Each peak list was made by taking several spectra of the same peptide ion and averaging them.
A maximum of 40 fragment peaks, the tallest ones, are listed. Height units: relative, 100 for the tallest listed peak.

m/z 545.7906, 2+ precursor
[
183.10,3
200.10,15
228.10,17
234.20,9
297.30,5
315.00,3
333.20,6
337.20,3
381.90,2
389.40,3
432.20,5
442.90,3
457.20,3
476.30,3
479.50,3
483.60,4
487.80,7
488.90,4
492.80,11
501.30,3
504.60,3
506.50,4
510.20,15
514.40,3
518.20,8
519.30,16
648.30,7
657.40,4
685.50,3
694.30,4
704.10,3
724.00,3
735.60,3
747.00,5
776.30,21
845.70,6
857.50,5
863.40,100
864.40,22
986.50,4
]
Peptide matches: {"NLSQDSLVSK": "near certain"}
PTMs: none | Matched intensity: 59% | Bond coverage: 5 of 9 | Protein match: Protein MON2 homolog (mon2, Q09853) | Organism: Schizosaccharomyces pombe | Residues whose order the peaks leave open: N1-L2, D5-L7, S9-K10
Marked peaks:
[
183.10,3 "?"
200.10,15 "a2"
228.10,17 "b2"
234.20,9 "y2"
297.30,5 "?"
315.00,3 "?"
333.20,6 "y3"
337.20,3 "?"
381.90,2 "?"
389.40,3 "?"
432.20,5 "y8²⁺"
442.90,3 "?"
457.20,3 "?"
476.30,3 "?"
479.50,3 "?"
483.60,4 "?"
487.80,7 "?"
488.90,4 "?"
492.80,11 "?"
501.30,3 "?"
504.60,3 "?"
506.50,4 "?"
510.20,15 "?"
514.40,3 "?"
518.20,8 "?"
519.30,16 "?"
648.30,7 "y6"
657.40,4 "?"
685.50,3 "?"
694.30,4 "?"
704.10,3 "?"
724.00,3 "?"
735.60,3 "?"
747.00,5 "?"
776.30,21 "y7"
845.70,6 "?"
857.50,5 "b8"
863.40,100 "y8"
864.40,22 "y8 13C"
986.50,4 "?"
]

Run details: organism=Schizosaccharomyces pombe. The data were collected using CID fragmentation. Low-resolution MS/MS; allow 0.5 m/z on fragment masses.